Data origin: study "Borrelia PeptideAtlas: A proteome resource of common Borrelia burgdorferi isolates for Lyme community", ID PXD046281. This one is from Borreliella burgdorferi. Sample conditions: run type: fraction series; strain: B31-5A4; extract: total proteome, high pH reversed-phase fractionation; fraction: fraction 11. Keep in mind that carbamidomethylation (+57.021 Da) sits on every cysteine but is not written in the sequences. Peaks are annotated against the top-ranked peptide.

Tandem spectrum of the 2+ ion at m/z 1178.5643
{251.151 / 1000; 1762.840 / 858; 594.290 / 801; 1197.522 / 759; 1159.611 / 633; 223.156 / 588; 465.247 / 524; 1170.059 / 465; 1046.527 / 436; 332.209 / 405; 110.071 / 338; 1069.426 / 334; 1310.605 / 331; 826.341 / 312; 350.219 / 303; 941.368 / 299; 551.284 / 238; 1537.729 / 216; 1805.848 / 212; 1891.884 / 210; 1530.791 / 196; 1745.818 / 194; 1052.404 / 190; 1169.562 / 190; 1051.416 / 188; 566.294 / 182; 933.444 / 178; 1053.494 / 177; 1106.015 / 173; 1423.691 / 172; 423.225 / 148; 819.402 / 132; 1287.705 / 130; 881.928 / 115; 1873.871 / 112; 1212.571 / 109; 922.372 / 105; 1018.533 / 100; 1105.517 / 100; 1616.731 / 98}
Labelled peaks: 110.071 [immonium H], 223.156 [a2], 251.151 [b2], 332.209 [b3-H2O], 350.219 [b3], 423.225 [y3], 465.247 [b4], 551.284 [y4], 566.294 [a5], 594.290 [b5], 819.402 [b7], 826.341 [y6], 881.928 [y14^2+], 933.444 [b8], 941.368 [y7], 1018.533 [a9], 1046.527 [b9], 1051.416 [y8-H2O], 1052.404 [y8-NH3], 1053.494 [y17^2+], 1069.426 [y8], 1105.517 [b18^2+], 1106.015 [b18^2+ M+1], 1159.611 [b10], 1169.562 [precursor-H2O^2+], 1170.059 [precursor-NH3^2+], 1197.522 [y9], 1287.705 [b11], 1310.605 [y10], 1423.691 [y11], 1530.791 [b13], 1537.729 [y12], 1745.818 [y14-NH3], 1762.840 [y14], 1805.848 [b15], 1873.871 [y15-H2O], 1891.884 [y15]
Match: HLVDEPQNLIKQN[+0.9840]CDQFEK (99%)
Mods: deamidation on N13 | Formula: C101H158N28O35S | Matched intensity: 97% | Backbone bonds with an ion: 14 of 18 | Measured neutral mass: 2355.114 Da | Stretches of unproven order: H1-L2, P6-Q7, C14-D15, F17-E18